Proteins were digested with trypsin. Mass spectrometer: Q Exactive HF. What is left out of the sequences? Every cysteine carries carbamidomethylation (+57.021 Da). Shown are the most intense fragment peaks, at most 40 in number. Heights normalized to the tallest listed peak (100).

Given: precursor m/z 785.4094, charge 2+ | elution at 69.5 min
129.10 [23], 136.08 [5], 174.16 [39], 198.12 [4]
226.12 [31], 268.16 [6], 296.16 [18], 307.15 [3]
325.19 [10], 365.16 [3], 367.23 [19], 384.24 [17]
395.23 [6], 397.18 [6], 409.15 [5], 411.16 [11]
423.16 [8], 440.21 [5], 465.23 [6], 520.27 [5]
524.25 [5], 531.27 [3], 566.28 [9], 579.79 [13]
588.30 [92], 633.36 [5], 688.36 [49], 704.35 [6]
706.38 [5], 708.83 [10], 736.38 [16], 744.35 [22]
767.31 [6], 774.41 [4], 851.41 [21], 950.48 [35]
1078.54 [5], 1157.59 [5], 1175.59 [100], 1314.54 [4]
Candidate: [Gln->pyro-Glu]-QALVPQVDGLTSGSSK
Estimated confidence: 0.99
Mass error: -0.2 ppm; Explained intensity: 65%; Backbone bonds with an ion: 8 of 15; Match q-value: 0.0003; Neutral mass: 1568.804 Da; Stretches of unproven order: Q1-L3, G9-L10, S12-K16
Peak identities: 465.23 y5; 566.28 y6; 736.38 y8; 851.41 y9; 950.48 y10; 1078.54 y11; 1175.59 y12; 588.30 y12^2+; 296.16 b3; 395.23 b4; 129.10 y1-H2O; 1157.59 y12-H2O; 579.79 y12-NH3^2+; 268.16 a3; 367.23 a4; 198.12 internal-PQ-CO; 226.12 internal-PQ; 325.19 internal-VPQ; 440.21 internal-PQVD